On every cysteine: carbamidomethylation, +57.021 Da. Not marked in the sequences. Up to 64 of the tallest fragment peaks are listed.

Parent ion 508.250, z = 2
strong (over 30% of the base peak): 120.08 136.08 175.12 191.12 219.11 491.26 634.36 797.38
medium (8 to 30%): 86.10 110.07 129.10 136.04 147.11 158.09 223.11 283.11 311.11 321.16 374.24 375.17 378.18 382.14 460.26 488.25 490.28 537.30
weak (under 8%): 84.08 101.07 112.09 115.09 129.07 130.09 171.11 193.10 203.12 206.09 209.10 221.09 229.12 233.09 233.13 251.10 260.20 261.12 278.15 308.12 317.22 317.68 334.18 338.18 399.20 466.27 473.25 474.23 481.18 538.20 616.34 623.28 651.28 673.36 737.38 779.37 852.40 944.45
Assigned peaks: 147.11 (y1 +K), 260.20 (y2 +I), 317.22 (y3 +G), 374.24 (y4 +G), 537.30 (y5 +Y), 634.36 (y6 +P), 317.68 (y6++), 797.38 (y7 +M(diox)), 399.20 (y7++), 944.45 (y8 +F), 219.11 (b2 +AF), 382.14 (b3 +M(diox)), 129.10 (y1-H2O), 130.09 (y1-NH3), 191.12 (a2), 171.11 (internal GI), 193.10 (internal YG-CO), 221.09 (internal YG), 233.13 (internal PY-CO), 261.12 (internal PY), 283.11 (internal FM(diox)-CO), 311.11 (internal FM(diox)), 375.17 (internal PYGG), 481.18 (internal M(diox)PYG), 488.25 (internal PYGGI), 84.08 (imm K-NH3), 86.10 (imm L/I), 120.08 (imm F), 136.08 (imm Y)
Ranking:
- AFM(diox)PYGGIK [probable, 90%]
Modifications: dioxidation on M3; Share of listed intensity explained: 66%; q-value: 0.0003; Residues whose order the peaks leave open: none

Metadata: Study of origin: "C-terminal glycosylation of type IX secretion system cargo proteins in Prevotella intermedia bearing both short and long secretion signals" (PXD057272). Derived from Prevotella intermedia ATCC 25611 = DSM 20706. Recorded for this sample: strain: ATCC 25611; medium: brain-heart infusion and tryptic soy broth with hemin, vitamin K and cysteine; time: 24 h growth. Protein digestion was performed with trypsin. MS instrument: Orbitrap Fusion Lumos.